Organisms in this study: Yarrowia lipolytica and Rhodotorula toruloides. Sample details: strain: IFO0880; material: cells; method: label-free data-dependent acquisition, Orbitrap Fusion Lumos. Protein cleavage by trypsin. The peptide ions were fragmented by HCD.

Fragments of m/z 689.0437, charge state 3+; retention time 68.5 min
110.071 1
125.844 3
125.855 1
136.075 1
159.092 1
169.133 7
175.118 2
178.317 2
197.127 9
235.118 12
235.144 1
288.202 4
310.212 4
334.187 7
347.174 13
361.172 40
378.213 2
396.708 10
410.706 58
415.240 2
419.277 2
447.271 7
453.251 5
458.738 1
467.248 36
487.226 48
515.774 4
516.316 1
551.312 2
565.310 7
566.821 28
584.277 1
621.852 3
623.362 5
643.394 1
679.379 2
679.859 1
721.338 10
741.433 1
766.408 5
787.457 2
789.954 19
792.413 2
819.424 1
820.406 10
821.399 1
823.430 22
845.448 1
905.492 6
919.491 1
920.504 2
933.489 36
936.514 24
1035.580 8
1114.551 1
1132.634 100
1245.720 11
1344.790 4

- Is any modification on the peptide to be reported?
  No, there is none to report.

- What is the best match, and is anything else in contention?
  NTRDPHVIPVIGSYVELR
Confidence: very high
Runners-up: nothing close

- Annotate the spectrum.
  1132.634 (y10), 410.706 (b7(2+)), 487.226 (b4), 361.172 (b6(2+)), 933.489 (b8), 467.248 (b8(2+)), 566.821 (y10(2+)), 936.514 (y8), 823.430 (y7), 789.954 (y14(2+)), 235.118 (internal PH), 1245.720 (y11), 721.338 (b6), 820.406 (b7), 197.127 (internal PV), 1035.580 (y9), 447.271 (internal PHVI), 334.187 (internal PHV), 169.133 (internal PV-CO), 565.310 (b10(2+)), 905.492 (a8), 623.362 (y11(2+)), 766.408 (y6), 1344.790 (y12), 288.202 (y2), 515.774 (b9(2+)), 310.212 (internal VIP), 621.852 (b11(2+)), 792.413 (a7), 175.118 (y1), 679.379 (y5), 136.075 (immonium Y), 110.071 (immonium H), 516.316 (y4), 458.738 (b8-NH3(2+)), 584.277 (b5), 919.491 (y8-NH3), 741.433 (y13(2+)), 643.394 (internal PHVIPV)